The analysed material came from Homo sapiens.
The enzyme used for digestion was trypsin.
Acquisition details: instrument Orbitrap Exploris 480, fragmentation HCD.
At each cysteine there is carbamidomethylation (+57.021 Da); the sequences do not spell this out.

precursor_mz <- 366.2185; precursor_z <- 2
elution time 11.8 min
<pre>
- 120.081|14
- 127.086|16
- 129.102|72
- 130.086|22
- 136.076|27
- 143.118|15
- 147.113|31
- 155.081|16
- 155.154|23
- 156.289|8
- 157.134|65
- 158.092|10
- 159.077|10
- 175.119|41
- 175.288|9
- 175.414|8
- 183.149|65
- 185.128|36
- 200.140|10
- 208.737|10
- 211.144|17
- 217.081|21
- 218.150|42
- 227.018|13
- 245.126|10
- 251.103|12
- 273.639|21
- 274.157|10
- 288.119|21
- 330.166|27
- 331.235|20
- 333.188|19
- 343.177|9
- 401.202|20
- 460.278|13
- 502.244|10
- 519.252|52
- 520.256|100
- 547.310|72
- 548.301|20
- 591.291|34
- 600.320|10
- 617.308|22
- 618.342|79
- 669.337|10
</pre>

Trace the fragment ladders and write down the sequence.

The precursor has m/z 366.2185 and charge 2+, which gives a neutral mass of 730.422 Da.

y ions read from the C-terminal end; the starting point is water plus a proton (19.018):
y1 147.113: +128.095 = K
y2 218.150: +71.037 = A
y3 331.235: +113.085 = L/I
y4 460.278: +129.043 = E
y5 547.310: +87.032 = S
y6 618.342: +71.032 = A
From the end of the y ladder to the whole peptide (MH+): 113.09 = L/I

The b-ion series, read from the N-terminus, with a start of 1.007 (one proton):
b2 185.128: +184.121 = perhaps A + L/I (order unknown)
b4 401.202: +216.074 = perhaps D + T, or E + S (order unknown)
From the last b ion to the whole peptide (MH+, less water): 312.22 = maybe R + R

Peptide: LASELAK | calculated mass: 730.423 Da. Note that the steps do not separate L from I.

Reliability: highly likely
Ions assigned: {"147.11": "y1", "218.15": "y2", "331.24": "y3", "460.28": "y4", "547.31": "y5", "274.16": "y5(2+)", "618.34": "y6", "185.13": "b2", "401.20": "b4", "129.10": "y1-H2O", "130.09": "y1-NH3", "200.14": "y2-H2O", "157.13": "a2", "288.12": "internal ASE", "330.17": "internal SEL"}